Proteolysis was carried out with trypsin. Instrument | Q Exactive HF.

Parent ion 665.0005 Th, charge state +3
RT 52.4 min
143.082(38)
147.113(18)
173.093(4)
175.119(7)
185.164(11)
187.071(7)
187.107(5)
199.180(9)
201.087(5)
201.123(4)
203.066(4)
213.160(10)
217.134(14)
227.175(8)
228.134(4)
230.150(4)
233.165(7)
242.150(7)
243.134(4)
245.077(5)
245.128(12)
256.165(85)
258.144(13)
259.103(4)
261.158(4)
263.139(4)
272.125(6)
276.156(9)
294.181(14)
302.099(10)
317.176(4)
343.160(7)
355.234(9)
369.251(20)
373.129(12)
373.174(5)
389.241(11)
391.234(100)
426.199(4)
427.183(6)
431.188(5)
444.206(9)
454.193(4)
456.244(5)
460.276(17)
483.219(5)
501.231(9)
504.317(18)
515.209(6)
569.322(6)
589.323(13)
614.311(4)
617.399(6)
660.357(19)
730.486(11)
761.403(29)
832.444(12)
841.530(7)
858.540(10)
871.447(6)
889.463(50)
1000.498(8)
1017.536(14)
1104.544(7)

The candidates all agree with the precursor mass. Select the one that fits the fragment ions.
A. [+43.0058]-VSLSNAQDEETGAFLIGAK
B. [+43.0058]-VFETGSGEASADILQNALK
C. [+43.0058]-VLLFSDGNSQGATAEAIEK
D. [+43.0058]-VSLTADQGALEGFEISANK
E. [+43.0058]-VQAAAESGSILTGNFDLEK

[+43.0058]-VLLFSDGNSQGATAEAIEK, choice C. For the b and y ions, the match counts are 2 for A, 2 for B, 14 for C, 3 for D and 4 for E.

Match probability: 0.90
Annotation: {"y1": 147.113, "y2": 276.156, "y3": 389.241, "y4": 460.276, "y5": 589.323, "y6": 660.357, "y7": 761.403, "y8": 832.444, "y9": 889.463, "y10": 1017.536, "b1": 143.082, "b2": 256.165, "b3": 369.251, "b10": 1104.544, "y2-H2O": 258.144, "y10-NH3": 1000.498, "int AT": 173.093, "int LL-CO": 199.180, "int AE": 201.087, "int SD": 203.066, "int LL": 227.175, "int LF-CO": 233.165, "int IE": 243.134, "int GNS": 259.103, "int LF": 261.158, "int AEA": 272.125, "int ATAE": 373.174}